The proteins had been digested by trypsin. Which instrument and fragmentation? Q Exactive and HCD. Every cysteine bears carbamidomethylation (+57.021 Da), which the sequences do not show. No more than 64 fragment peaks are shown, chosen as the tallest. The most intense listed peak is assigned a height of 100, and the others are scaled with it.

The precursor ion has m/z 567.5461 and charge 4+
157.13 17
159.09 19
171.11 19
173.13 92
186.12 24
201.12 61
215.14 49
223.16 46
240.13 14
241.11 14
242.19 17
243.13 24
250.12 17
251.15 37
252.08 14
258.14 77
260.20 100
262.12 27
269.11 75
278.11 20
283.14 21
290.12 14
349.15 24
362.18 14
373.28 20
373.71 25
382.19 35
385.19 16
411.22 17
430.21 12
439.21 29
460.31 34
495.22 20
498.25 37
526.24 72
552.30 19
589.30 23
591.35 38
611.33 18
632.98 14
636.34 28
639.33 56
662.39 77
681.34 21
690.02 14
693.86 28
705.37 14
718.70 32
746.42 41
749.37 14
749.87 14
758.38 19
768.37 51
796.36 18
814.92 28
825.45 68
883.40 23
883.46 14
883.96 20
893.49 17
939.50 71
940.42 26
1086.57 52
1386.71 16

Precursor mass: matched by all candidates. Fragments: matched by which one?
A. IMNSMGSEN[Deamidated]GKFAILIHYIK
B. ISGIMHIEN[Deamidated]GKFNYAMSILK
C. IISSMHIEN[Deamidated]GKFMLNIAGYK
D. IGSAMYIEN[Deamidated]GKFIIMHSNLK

Option B. Matches among the b and y ions: 2 for A, 20 for B, 1 for C and 4 for D.

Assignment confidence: high
Labelled peaks: 260.20 [y(2)] | 173.13 [a(2)] | 258.14 [b(3)] | 662.39 [y(6)] | 269.11 [internal-MH] | 939.50 [y(8)] | 825.45 [y(7)] | 201.12 [b(2)] | 639.33 [b(6)] | 1086.57 [y(9)] | 215.14 [internal-IE-CO] | 223.16 [internal-HI-CO] | 591.35 [y(5)] | 251.15 [internal-HI] | 382.19 [internal-IMH] | 460.31 [y(4)] | 718.70 [y(19)^3+] | 439.21 [internal-GIMH] | 814.92 [y(14)^2+] | 636.34 [y(11)^2+] | 693.86 [y(12)^2+] | 262.12 [internal-FN] | 243.13 [internal-IE] | 186.12 [internal-GK] | 349.15 [internal-NYA] | 589.30 [y(15)^3+] | 373.28 [y(3)] | 278.11 [internal-NY] | 495.22 [internal-HIEN[Deamidated]] | 883.96 [y(15)^2+ isotope] | 758.38 [y(13)^2+] | 171.11 [internal-GI] | 611.33 [a(6)] | 242.19 [y(2)-H2O] | 250.12 [internal-NY-CO] | 1386.71 [y(12)] | 241.11 [internal-MH-CO] | 749.87 [y(13)-H2O^2+ isotope] | 883.46 [y(15)^2+] | 240.13 [b(3)-H2O] | 749.37 [y(13)-H2O^2+] | 290.12 [internal-AMS] | 632.98 [y(16)^3+]